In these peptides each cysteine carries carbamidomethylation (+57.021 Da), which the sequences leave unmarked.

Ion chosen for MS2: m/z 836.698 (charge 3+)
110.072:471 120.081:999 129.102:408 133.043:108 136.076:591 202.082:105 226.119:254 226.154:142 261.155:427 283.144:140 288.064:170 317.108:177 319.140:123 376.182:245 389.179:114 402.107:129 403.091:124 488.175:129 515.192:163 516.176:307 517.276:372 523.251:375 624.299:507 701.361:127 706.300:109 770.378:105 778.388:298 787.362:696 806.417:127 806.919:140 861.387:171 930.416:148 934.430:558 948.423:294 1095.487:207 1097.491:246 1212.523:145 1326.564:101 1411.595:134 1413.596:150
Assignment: KPQYPSCSFSNDYFYTFDNK (0.99)
Formula: C115H154N26O36S
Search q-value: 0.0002
Measured neutral mass: 2507.072 Da
Residues whose order the peaks leave open: K1-P2, Q3-Y4, P5-S6, N19-K20
Peak annotations: 261.155 -> y2, 376.182 -> y3, 523.251 -> y4, 624.299 -> y5, 787.362 -> y6, 934.430 -> y7, 1097.491 -> y8, 1212.523 -> y9, 1326.564 -> y10, 1413.596 -> y11, 226.154 -> b2, 517.276 -> b4, 701.361 -> b6, 861.387 -> b7, 948.423 -> b8, 1095.487 -> b9, 1411.595 -> b12, 706.300 -> b12++, 129.102 -> y1-H2O, 930.416 -> b8-H2O, 202.082 -> int(SN), 226.119 -> int(PQ), 317.108 -> int(SND), 389.179 -> int(PQY), 120.081 -> imm. F, 133.043 -> imm. C(cam), 136.076 -> imm. Y

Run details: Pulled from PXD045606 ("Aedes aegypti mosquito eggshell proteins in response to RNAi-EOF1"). The sample was prepared from Aedes aegypti aegypti. Experimental condition: material: eggshell from mature ovarian follicles; extract: 6 M guanidine hydrochloride extraction, gel band; time: 4 days after blood meal. The enzyme used for digestion was trypsin. These spectra were measured on Q Exactive Plus.